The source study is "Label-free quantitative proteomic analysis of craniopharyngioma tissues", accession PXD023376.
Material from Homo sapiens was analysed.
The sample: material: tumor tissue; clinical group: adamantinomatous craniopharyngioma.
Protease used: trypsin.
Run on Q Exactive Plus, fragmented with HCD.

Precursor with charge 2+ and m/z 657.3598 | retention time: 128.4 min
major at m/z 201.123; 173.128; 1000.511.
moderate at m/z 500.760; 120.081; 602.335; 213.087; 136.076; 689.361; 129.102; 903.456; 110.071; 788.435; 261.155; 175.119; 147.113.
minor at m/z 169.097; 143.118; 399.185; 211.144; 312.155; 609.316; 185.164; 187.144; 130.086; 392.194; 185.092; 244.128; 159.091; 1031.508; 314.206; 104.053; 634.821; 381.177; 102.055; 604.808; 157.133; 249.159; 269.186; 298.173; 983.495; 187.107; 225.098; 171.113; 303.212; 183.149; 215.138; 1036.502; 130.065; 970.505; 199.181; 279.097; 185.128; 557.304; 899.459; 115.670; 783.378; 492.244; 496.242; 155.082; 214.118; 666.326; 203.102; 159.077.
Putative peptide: SLLPDVSPIMNK
Posterior probability: 0.99
Calculated monoisotopic mass: 1312.7061 Da
Share of listed intensity explained: 71%
Protein: Alpha-N-acetylneuraminate alpha-2,8-sialyltransferase ST8SIA3 (ST8SIA3, O43173)
Protein positions: 146-157
Neutral mass: 1312.705 Da
Fragment matches: immonium M = 104.053, y1-H2O = 129.102, y1-NH3 = 130.086, y1 = 147.113, int(VS-H2O) = 169.097, a2 = 173.128, int(LP-CO) = 183.149, int(SP) = 185.092, int(VS) = 187.107, b2 = 201.123, int(LP) = 211.144, int(PD) = 213.087, y2-NH3 = 244.128, y2 = 261.155, int(PDV) = 312.155, b3 = 314.206, y3 = 392.194, int(PDVS) = 399.185, y9-NH3(2+) = 492.244, int(PDVSP) = 496.242, y9(2+) = 500.760, y10(2+) = 557.304, y5 = 602.335, y6 = 689.361, y7 = 788.435, y8 = 903.456, y9-NH3 = 983.495, y9 = 1000.511